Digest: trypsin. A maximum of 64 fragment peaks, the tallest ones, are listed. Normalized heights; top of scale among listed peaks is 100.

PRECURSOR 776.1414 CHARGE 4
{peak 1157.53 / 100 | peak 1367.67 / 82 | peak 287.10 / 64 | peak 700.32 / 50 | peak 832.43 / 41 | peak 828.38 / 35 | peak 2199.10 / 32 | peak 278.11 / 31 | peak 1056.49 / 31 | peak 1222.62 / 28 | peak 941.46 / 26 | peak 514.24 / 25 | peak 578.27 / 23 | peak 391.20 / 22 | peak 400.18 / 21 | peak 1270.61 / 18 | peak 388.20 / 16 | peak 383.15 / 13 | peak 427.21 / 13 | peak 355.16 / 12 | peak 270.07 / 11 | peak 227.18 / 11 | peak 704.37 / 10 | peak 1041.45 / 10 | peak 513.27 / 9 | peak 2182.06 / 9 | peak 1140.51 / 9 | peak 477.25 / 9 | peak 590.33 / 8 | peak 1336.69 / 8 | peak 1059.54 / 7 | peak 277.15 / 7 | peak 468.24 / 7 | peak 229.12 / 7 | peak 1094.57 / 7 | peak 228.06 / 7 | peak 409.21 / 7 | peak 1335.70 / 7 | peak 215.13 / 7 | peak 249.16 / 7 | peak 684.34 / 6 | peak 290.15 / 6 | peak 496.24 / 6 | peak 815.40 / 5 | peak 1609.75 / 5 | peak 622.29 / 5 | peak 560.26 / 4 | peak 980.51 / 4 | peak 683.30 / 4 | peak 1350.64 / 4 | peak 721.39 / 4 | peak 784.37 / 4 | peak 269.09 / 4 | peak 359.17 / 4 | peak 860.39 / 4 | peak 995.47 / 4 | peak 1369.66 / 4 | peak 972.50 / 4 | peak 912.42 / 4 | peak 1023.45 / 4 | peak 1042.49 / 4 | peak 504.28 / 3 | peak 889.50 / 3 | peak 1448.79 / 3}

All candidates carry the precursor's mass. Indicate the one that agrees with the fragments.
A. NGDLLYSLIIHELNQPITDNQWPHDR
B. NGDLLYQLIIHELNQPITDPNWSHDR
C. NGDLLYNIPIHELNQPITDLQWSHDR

NGDLLYNIPIHELNQPITDLQWSHDR (C). b and y ions with a match: 4 for A, 6 for B and 14 for C.

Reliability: 99%
Annotated peaks: 1157.53 (y9), 1367.67 (y11), 287.10 (b3), 700.32 (y5), 828.38 (y6), 2199.10 (y18), 278.11 (YN internal), 1056.49 (y8), 941.46 (y7), 514.24 (y4), 391.20 (LYN internal), 400.18 (b4), 1270.61 (y10), 383.15 (b4-NH3), 270.07 (b3-NH3), 227.18 (LL internal), 513.27 (b5), 2182.06 (y18-NH3), 1140.51 (y9-NH3), 477.25 (PIHE internal), 590.33 (PIHEL internal), 277.15 (LY internal), 229.12 (DL internal), 249.16 (LY-CO internal), 684.34 (y11++), 290.15 (y2), 496.24 (b5-NH3), 1350.64 (y11-NH3), 269.09 (b3-H2O), 504.28 (LLYN internal)